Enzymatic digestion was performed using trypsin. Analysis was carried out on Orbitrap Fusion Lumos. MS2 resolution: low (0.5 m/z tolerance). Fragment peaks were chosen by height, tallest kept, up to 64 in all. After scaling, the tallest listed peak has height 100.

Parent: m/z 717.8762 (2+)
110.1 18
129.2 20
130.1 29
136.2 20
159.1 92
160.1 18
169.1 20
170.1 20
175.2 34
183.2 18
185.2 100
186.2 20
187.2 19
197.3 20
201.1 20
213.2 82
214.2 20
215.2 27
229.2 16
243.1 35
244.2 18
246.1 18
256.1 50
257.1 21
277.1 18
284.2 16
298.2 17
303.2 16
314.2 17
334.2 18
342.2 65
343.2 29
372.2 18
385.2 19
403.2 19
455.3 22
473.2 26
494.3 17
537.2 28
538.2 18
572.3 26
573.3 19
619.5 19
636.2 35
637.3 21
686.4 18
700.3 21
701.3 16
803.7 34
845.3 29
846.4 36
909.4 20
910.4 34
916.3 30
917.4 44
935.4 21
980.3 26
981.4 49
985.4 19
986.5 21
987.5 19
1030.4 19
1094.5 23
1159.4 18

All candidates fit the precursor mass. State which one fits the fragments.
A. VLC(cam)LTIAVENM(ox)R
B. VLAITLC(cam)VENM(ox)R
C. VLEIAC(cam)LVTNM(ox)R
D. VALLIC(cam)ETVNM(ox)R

The answer is VLEIAC(cam)LVTNM(ox)R, option C. Series b and y, matched ions: 3 for A, 3 for B, 9 for C and 3 for D.

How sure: very strong
Labelled peaks:
a2	185.2
b2	213.2
b3	342.2
y5	636.2
y1	175.2
y4	537.2
y8	980.3
b4	455.3
y7	909.4
b6	686.4
a3	314.2